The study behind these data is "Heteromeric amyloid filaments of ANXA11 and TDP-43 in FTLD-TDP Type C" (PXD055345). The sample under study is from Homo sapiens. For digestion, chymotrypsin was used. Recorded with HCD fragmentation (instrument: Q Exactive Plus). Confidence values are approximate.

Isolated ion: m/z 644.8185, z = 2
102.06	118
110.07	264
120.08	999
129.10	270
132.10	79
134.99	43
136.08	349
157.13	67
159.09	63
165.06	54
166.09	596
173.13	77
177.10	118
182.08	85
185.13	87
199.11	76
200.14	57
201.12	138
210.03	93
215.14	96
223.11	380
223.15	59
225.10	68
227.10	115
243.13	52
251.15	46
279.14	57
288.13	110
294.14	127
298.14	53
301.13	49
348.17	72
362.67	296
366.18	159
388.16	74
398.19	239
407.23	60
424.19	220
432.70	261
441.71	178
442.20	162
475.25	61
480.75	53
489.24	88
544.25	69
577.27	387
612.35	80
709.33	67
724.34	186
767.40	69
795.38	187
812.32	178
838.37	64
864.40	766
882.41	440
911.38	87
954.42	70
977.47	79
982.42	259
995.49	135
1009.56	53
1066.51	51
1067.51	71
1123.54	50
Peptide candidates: {"HIDPNFASLAGF": "99%"}
Explained intensity: 62%
Bond coverage: 9 of 11
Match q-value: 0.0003
Source protein: Peroxisomal multifunctional enzyme type 2 (HSD17B4, P51659)
Residues: 515-526
Protein's organism: Homo sapiens
Peak annotations: 110.07 -> imm H, 120.08 -> imm F, 157.13 -> internal-LA-CO, 166.09 -> y1+, 173.13 -> internal-SL-CO, 185.13 -> internal-LA, 201.12 -> internal-SL, 223.11 -> y2+, 223.15 -> a2+, 251.15 -> b2+, 294.14 -> y3+, 348.17 -> b3-H2O+, 362.67 -> b6++, 366.18 -> b3+, 398.19 -> b7++, 407.23 -> y4+, 432.70 -> b8-H2O++, 441.71 -> b8++, 489.24 -> b9-H2O++, 577.27 -> b5+, 724.34 -> b6+, 795.38 -> b7+, 864.40 -> b8-H2O+, 882.41 -> b8+, 995.49 -> b9+